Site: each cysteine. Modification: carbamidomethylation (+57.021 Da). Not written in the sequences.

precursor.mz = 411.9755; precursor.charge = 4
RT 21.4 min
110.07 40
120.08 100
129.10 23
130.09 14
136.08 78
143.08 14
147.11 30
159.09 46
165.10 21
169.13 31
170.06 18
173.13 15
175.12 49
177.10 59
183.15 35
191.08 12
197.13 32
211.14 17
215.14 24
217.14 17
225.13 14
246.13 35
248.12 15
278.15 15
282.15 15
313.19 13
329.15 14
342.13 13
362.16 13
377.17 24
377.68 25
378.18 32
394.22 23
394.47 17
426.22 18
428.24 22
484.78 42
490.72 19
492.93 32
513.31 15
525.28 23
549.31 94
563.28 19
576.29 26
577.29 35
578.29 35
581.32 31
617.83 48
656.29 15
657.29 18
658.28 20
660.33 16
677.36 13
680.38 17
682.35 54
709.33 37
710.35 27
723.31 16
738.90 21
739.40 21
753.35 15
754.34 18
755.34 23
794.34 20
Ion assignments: y9^2 at 549.31, y11^2 at 682.35, y1 at 175.12, y10^2 at 617.83, y8^2 at 484.78, imm. H at 110.07, y12^3 at 492.93, y13^3 at 525.28, y13^4 at 394.22, y7^2 at 428.24, y12^2 13C at 739.40, y12^2 at 738.90, y13^4 13C at 394.47, y4 at 513.31
Ranked matches:
  APLEHELGREPQLR | 0.99
Chemical formula: C71H117N23O22 | Bonds covered: 9 of 13 | Protein match: Chloride intracellular channel protein 3 (CLIC3, A6QL90) | Protein positions: 145-158 | Protein's organism: Bos taurus | Order taken from the database: G8-E10, P11-L13

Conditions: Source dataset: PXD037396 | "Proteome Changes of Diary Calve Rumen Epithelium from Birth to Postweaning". Origin (species): Bos taurus. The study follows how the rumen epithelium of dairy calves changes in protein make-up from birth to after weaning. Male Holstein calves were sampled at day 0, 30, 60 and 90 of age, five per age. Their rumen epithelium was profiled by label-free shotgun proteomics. Experimental condition: strain: Holstein; material: rumen epithelium. Protein digestion was performed with trypsin. Spectra from Q Exactive HF, fragmentation method HCD.